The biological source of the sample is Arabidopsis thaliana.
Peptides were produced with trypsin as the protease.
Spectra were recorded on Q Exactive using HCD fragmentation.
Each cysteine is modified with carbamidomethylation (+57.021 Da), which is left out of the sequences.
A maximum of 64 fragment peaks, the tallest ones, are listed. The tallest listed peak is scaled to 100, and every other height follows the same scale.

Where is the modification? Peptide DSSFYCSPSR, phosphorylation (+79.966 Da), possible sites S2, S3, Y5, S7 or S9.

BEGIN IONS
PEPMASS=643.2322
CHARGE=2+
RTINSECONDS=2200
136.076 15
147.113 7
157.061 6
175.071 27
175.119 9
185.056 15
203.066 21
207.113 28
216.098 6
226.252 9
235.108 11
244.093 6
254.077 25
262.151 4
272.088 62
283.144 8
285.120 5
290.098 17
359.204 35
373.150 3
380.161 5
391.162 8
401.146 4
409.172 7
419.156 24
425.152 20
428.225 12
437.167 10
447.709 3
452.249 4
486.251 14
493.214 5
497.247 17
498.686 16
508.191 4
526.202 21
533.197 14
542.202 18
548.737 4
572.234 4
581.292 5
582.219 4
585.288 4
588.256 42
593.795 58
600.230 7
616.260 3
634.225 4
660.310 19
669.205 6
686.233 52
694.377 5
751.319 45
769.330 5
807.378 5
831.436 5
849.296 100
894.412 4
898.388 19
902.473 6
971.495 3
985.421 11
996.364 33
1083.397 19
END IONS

The location is S7: DSSFYCS[Phospho]PSR. The modification must be on S7, not on Y5, to fit y4 at 526.202, b5 at 600.230 and y5 at 686.233. Ion(s) y2 at 262.151 and y3 at 359.204: match for S7, no match for S9. With the modification on S7 there is a fit to y5 at 686.233, y6 at 849.296 and y7 at 996.364; with it on S3 there is not.

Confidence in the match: 0.99
Explained peaks: imm. Y = 136.076, a2 = 175.071, y1 = 175.119, b2-H2O = 185.056, b2 = 203.066, int(SF-CO) = 207.113, int(SF) = 235.108, y2 = 262.151, b3-H2O = 272.088, b3 = 290.098, y3 = 359.204, a4 = 409.172, b4-H2O = 419.156, y6++ = 425.152, y4-H3PO4 = 428.225, b4 = 437.167, y8-H3PO4++ = 493.214, y7++ = 498.686, y4-H2O = 508.191, y4 = 526.202, y8-H2O++ = 533.197, y8++ = 542.202, a5 = 572.234, b5-H2O = 582.219, y5-H3PO4 = 588.256, b5 = 600.230, prec-H2O++ = 634.225, y5-NH3 = 669.205, y5 = 686.233, y6-H3PO4 = 751.319, y6 = 849.296, y7-H3PO4 = 898.388, y8-H3PO4 = 985.421, y7 = 996.364, y8 = 1083.397